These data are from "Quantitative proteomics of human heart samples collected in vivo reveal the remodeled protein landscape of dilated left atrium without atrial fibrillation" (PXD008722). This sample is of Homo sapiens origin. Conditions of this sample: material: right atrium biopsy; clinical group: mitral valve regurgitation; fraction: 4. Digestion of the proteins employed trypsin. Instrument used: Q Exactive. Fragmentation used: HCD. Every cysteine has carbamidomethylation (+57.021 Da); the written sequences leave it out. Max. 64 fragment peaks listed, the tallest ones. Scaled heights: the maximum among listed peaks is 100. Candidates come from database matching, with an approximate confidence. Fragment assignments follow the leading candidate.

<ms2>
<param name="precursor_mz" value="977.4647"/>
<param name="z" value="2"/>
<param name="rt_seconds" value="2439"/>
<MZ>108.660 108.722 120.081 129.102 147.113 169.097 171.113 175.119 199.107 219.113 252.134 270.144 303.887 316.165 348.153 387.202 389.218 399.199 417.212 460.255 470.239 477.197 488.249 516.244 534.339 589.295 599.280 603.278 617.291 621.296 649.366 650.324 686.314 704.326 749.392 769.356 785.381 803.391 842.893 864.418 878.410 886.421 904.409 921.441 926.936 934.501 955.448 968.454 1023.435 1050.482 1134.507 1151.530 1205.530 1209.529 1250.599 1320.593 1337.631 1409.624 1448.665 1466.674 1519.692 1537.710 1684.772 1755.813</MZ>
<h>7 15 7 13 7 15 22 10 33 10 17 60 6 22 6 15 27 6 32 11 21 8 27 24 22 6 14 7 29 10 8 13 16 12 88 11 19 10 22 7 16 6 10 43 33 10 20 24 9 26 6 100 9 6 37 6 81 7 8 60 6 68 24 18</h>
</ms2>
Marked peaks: 147.113 (y1 +K) | 650.324 (y4 +RW[Dioxidation]E) | 749.392 (y5 +V) | 864.418 (y6 +D) | 921.441 (y7 +G) | 1050.482 (y8 +E) | 1151.530 (y9 +T) | 1250.599 (y10 +V) | 1337.631 (y11 +S) | 1466.674 (y12 +E) | 1537.710 (y13 +A) | 769.356 (y13(2+)) | 1684.772 (y14 +F) | 842.893 (y14(2+)) | 1755.813 (y15 +A) | 878.410 (y15(2+)) | 926.936 (y16(2+) +P) | 199.107 (b2 +TP) | 270.144 (b3 +A) | 417.212 (b4 +F) | 488.249 (b5 +A) | 617.291 (b6 +E) | 704.326 (b7 +S) | 803.391 (b8 +V) | 1205.530 (b12) | 904.409 (b16(2+)) | 129.102 (y1-H2O) | 477.197 (y3-NH3) | 1134.507 (y9-NH3) | 1320.593 (y11-NH3) | 1448.665 (y12-H2O) | 1519.692 (y13-H2O) | 252.134 (b3-H2O) | 399.199 (b4-H2O) | 470.239 (b5-H2O) | 599.280 (b6-H2O) | 686.314 (b7-H2O) | 785.381 (b8-H2O) | 886.421 (b9-H2O) | 171.113 (a2) | 389.218 (a4) | 460.255 (a5) | 589.295 (a6) | 968.454 (prec-H2O(2+)) | 169.097 (internal PA) | 219.113 (internal AF) | 316.165 (internal PAF) | 348.153 (internal FAE) | 387.202 (internal PAFA) | 516.244 (internal PAFAE) | 603.278 (internal PAFAES) | 120.081 (immonium F)
Peptide call: TPAFAESVTEGDVRW[Dioxidation]EK
Confidence: 85%
Alternative assignments: none of these (confidence 15%)
Modifications: dioxidation on W15 | Formula: C85H128N22O31 | Calculated mass: 1952.9116 Da | Explained intensity: 90% | Bond coverage: 14 of 16 | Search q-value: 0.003 | Neutral mass: 1952.915 Da | Order taken from the database: R14-E16